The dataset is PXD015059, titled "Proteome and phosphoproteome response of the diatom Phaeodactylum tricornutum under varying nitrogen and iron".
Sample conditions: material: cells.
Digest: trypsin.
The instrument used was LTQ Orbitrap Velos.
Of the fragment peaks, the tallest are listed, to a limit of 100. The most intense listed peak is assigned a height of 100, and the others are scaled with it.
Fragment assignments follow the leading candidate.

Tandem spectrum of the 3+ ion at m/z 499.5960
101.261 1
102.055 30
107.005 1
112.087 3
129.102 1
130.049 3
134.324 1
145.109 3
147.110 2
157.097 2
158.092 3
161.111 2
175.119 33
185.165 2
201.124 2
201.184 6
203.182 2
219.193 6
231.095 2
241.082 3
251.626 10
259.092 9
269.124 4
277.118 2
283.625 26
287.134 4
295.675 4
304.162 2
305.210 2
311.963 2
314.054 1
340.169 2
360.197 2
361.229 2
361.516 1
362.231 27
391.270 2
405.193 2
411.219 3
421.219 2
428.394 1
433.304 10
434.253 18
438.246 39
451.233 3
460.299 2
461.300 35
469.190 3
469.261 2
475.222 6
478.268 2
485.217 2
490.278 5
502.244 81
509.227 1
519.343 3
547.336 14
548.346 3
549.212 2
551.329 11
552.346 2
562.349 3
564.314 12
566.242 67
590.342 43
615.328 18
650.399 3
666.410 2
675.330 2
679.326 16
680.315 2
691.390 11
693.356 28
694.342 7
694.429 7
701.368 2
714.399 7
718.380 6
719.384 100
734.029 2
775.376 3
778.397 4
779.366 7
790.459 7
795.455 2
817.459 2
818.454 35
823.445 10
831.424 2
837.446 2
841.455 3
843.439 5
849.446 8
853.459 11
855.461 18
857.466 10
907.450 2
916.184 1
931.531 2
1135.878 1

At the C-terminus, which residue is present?
Arginine, symbol R.

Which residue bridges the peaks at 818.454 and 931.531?
They sit 113.077 apart, and that matches leucine or isoleucine (L/I) (residue mass 113.084).

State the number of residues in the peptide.
The peptide is 10 residues long.

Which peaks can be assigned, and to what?
ion	m/z
y(1) +R	175.119
y(3) +M[Oxidation]M[Oxidation]	469.190
y(4) +P	566.242
y(4)²⁺	283.625
y(5) +L	679.326
y(5)²⁺	340.169
y(6) +V	778.397
y(7) +E	907.450
b(1) +[iTRAQ8plex]-G	362.231
b(2) +V	461.300
b(3) +E	590.342
b(4) +E	719.384
b(5) +V	818.454
b(6) +L	931.531
y(1)-NH3	158.092
y(3)-CH4SO	405.193
y(4)-CH4SO	502.244
y(4)-NH3	549.212
y(4)-CH4SO²⁺	251.626
y(5)-CH4SO	615.328
y(6)-CH4SO	714.399
y(7)-CH4SO	843.439
b(4)-H2O	701.368
a(2)	433.304
a(3)	562.349
a(4)	691.390
a(5)	790.459
internal EE-CO	231.095
internal EE-H2O	241.082
internal EE	259.092
imm. E	102.055
imm. R-NH3	112.087
whole tag	305.210

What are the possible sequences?
* [iTRAQ8plex]-GVEEVLPM[Oxidation]M[Oxidation]R [99%]

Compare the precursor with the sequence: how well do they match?
The computed m/z is 499.5967; the error is therefore -1.3 ppm.

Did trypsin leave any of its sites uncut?
No, none.

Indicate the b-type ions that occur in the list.
b1, b2, b3, b4, b5 and b6.